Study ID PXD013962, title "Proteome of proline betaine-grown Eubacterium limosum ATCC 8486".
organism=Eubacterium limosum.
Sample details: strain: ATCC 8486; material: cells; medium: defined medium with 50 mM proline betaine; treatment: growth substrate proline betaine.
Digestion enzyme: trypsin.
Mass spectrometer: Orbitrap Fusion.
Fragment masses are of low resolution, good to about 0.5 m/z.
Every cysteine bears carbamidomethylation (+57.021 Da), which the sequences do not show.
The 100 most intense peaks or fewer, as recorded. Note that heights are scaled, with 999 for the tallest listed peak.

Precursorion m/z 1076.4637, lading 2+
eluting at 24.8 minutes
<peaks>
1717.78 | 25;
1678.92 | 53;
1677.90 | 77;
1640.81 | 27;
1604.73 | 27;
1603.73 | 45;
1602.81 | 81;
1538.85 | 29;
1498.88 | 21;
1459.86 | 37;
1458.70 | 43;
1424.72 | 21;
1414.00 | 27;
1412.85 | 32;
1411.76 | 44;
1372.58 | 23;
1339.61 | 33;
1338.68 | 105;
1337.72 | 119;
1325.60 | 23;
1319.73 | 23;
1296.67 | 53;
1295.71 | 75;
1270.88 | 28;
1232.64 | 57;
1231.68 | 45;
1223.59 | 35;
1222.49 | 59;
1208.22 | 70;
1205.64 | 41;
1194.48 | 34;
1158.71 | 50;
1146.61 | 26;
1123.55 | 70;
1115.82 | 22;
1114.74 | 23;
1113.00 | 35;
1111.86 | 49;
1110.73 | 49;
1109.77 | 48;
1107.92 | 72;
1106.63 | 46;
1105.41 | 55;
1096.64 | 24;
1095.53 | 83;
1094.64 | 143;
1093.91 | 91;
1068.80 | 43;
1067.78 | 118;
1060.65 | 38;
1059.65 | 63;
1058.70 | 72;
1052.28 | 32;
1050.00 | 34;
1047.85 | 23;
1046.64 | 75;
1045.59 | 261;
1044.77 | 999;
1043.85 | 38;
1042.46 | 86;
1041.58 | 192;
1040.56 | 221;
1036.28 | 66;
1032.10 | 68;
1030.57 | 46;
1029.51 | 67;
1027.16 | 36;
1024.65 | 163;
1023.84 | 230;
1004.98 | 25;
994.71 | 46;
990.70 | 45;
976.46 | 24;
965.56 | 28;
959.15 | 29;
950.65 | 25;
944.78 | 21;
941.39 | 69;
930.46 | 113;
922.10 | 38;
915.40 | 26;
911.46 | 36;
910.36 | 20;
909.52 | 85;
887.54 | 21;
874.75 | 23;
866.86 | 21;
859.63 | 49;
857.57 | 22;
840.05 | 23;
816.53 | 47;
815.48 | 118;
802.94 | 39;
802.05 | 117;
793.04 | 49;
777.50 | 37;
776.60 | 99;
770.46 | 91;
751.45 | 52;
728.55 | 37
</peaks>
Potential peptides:
#1 ATVYDGSYHEVDSSEM(+15.99)AFK, probability 99%
PTMs: oxidation on M16; Molecular formula: C93H134N22O35S; Calculated monoisotopic mass: 2150.9103 Da; Precursor mass error: +1.2 ppm; Matched intensity: 22%; Bonds covered: 10 of 18; Source protein: Elongation factor G (fusA, A0AAC9QT44); Organism: Eubacterium limosum; Measured neutral mass: 2150.913 Da
Ions assigned: y6 (728.55); y14 2+ (802.05); y7 (815.48); y7 isotope (816.53); b8 (857.57); y8 (930.46); b9-H2O (976.46); y9 (1029.51); y9 isotope (1030.57); precursor-H2O 2+ (1067.78); b10 (1123.55); y10 (1158.71); y11 (1295.71); y11 isotope (1296.67); b12-H2O (1319.73); b12 (1337.72); b12 isotope (1338.68); b13 (1424.72); y12 (1458.70); y12 isotope (1459.86); y14 (1602.81); y14 isotope (1603.73); b15 (1640.81); y15 (1717.78)